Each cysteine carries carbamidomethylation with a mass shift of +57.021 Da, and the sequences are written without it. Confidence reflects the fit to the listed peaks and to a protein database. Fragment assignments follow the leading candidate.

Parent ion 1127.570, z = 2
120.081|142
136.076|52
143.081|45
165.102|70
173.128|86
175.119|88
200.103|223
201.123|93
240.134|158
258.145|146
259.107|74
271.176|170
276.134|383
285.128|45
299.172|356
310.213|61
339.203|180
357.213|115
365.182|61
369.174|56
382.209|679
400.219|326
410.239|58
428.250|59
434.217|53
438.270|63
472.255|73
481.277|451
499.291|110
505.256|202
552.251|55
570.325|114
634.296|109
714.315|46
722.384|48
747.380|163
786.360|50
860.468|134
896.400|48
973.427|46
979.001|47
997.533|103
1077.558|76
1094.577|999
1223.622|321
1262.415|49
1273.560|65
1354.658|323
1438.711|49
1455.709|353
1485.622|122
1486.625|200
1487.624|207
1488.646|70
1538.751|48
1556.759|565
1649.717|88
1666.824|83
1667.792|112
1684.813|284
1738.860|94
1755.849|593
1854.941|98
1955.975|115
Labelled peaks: 1094.577 (y9) | 382.209 (b4-18) | 1755.849 (y15) | 1556.759 (y13) | 481.277 (b5-18) | 299.172 (b3) | 1455.709 (y12) | 400.219 (b4) | 1354.658 (y11) | 1223.622 (y10) | 1684.813 (y14) | 200.103 (b2) | 505.256 (y4) | 271.176 (a3) | 747.380 (y6) | 240.134 (internal-GVT-18) | 258.145 (internal-GVT) | 860.468 (y7) | 357.213 (internal-GVTV) | 1955.975 (y17) | 570.325 (b6) | 1667.792 (y14-17) | 499.291 (b5) | 634.296 (y5) | 997.533 (y8) | 201.123 (internal-VT) | 175.119 (y1) | 173.128 (internal-VT-28) | 1077.558 (y9-17) | 434.217 (y3) | 1538.751 (y13-18) | 143.081 (b1)
Suggested sequence: [+43.0058]-VGVTVAQTTMEPHLLEACVR (firm)
Chemical formula: C95H160N28O31S2 | Share of listed intensity explained: 73% | From protein: Glutamine--tRNA ligase (QARS1, P47897) | Residues whose order the peaks leave open: C18-V19

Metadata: This sample is of Homo sapiens origin. Recorded for this sample: clinical group: histologically normal; time: adult; material: monocytes; extract: basic reversed-phase peptide fractionation; method: basic reversed-phase fractionation, LTQ Orbitrap Elite; fraction: 15. The digestion used trypsin. The technique used to fragment the peptides was HCD.